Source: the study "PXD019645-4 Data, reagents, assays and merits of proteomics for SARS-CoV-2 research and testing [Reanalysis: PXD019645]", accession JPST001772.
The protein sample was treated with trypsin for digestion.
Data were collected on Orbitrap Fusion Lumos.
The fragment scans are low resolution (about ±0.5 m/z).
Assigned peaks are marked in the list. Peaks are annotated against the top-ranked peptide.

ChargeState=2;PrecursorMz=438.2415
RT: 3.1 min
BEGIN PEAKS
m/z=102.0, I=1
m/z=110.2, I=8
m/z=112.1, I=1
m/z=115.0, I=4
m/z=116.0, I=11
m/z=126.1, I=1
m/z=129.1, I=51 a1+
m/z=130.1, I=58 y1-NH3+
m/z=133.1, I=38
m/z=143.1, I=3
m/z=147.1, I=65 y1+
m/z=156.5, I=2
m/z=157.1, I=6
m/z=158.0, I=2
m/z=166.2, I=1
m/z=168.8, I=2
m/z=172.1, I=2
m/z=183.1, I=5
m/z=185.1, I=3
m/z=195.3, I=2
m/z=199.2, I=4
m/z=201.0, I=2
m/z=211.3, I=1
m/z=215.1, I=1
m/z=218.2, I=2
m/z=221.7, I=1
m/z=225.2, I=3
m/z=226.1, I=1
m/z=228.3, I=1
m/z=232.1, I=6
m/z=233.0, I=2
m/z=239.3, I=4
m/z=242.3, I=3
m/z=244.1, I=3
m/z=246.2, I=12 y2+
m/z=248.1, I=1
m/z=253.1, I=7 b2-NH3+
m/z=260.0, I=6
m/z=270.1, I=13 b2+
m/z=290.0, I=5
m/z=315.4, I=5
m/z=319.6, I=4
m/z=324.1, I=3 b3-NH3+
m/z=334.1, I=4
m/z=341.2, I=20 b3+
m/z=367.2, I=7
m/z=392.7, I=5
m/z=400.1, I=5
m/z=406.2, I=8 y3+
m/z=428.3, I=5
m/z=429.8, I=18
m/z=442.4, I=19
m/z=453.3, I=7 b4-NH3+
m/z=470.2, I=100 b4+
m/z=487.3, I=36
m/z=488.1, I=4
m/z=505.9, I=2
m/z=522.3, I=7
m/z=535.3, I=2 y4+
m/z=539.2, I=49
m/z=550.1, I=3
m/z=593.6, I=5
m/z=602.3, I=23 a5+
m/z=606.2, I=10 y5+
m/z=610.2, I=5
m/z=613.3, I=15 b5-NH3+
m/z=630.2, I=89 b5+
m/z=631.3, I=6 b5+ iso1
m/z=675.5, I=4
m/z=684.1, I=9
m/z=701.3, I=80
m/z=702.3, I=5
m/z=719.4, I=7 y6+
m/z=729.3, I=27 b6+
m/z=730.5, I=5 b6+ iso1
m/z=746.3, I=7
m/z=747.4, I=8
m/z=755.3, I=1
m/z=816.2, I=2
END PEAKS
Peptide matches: {"RLAEC(cam)VK": 0.99}
Mods: carbamidomethylation on C5 | Formula: C36H66N12O11S | Mass error: -1.2 ppm | Bond coverage: 6 of 6 | Residues whose order the peaks leave open: none